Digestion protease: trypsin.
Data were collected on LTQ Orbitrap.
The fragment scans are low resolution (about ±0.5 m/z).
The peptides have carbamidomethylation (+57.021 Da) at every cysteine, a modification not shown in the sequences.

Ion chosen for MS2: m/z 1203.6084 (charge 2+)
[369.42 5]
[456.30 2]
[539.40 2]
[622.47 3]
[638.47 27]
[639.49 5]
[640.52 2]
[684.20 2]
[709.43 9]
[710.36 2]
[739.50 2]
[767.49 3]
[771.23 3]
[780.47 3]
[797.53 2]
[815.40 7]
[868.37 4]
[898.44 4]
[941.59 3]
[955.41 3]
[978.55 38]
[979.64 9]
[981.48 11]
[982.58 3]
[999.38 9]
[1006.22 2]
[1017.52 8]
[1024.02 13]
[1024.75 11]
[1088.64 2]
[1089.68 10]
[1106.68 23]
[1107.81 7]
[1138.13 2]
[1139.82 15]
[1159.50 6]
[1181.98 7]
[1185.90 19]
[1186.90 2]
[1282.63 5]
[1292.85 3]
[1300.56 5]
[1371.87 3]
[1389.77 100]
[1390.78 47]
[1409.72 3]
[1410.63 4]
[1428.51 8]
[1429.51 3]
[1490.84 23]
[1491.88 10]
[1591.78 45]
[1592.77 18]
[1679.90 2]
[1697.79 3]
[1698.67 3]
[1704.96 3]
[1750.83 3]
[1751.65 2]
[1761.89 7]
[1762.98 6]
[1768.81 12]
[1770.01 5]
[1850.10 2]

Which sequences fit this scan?
1) MPMPTSGITTPSVQPTAAPATPPR | secure

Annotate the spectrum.
y6 638.47 | y6 M+1 639.49 | b7-H2O 684.20 | y7 709.43 | y7 M+1 710.36 | y8 780.47 | b8-H2O 797.53 | b8 815.40 | b9-H2O 898.44 | y10 978.55 | y10 M+1 979.64 | b10-H2O 999.38 | b10 1017.52 | y21^2 1024.02 | y11-H2O 1088.64 | y22^2 or y11-NH3 1089.68 | y11 1106.68 | y11 M+1 1107.81 | y23^2 1138.13 | b13-H2O 1282.63 | y13 1292.85 | b13 1300.56 | y14-H2O 1371.87 | y14 1389.77 | y14 M+1 1390.78 | b14-H2O 1410.63 | y15 1490.84 | y15 M+1 1491.88 | y16 1591.78 | y16 M+1 1592.77 | b17-H2O 1679.90 | b17 1697.79 | b17 M+1 1698.67 | y17 1704.96 | b18-H2O 1750.83 | b18-H2O M+1 1751.65 | y18 1761.89 | y18 M+1 1762.98 | b18 1768.81 | b18 M+1 1770.01

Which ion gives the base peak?
The peak at m/z 1389.77 is the ion y14, which here means the last 14 residues (PSVQPTAAPATPPR), charge 1+.

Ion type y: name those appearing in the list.
y6, y7, y8, y10, y11, y13, y14, y15, y16, y17, y18, y21 and y23.

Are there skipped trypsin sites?
There are none.

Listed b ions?
b8, b10, b13, b17 and b18.